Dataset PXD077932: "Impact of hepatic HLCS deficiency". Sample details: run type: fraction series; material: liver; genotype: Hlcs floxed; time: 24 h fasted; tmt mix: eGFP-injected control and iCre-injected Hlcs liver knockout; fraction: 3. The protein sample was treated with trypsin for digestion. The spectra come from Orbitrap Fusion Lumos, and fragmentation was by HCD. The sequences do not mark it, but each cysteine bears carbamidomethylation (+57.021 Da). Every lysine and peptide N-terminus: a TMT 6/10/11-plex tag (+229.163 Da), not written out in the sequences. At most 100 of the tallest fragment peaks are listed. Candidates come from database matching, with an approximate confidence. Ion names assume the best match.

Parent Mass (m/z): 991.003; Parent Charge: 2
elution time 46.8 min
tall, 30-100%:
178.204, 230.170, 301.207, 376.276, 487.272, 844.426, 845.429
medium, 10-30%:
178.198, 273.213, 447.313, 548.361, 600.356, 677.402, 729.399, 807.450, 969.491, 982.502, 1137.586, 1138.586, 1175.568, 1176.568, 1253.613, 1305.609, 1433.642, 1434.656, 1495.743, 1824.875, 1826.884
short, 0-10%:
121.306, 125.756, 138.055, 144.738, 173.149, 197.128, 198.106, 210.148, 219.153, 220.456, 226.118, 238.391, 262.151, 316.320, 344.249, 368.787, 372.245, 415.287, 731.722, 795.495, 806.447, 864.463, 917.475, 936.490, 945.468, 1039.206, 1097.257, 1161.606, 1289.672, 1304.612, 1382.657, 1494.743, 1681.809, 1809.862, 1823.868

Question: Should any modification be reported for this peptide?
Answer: Negative.

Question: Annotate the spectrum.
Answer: {"y(1) +K": 376.276, "y(2) +A": 447.313, "y(3) +T": 548.361, "y(4) +E": 677.402, "y(5) +E": 806.447, "y(8) +TTE": 1137.586, "y(11) +LED": 1494.743, "b(1) +A": 301.207, "b(2) +A": 372.245, "b(3) +D": 487.272, "b(4) +L": 600.356, "b(5) +E": 729.399, "b(6) +D": 844.426, "b(7) +T": 945.468, "b(9) +TE": 1175.568, "b(10) +E": 1304.612, "b(11) +E": 1433.642, "y(6)-H2O": 917.475, "a(1)": 273.213, "a(2)": 344.249, "cleaved tag": 230.170, "b(10)+i": 1305.609, "b(11)+i": 1434.656}

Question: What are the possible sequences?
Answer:
1) AADLEDTTEEETAK (confidence 0.99)

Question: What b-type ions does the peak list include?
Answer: b1, b2, b3, b4, b5, b6, b7, b9, b10 and b11.

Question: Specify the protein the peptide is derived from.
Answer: SRSF protein kinase 2 (Srpk2, O54781), residues 325 to 338.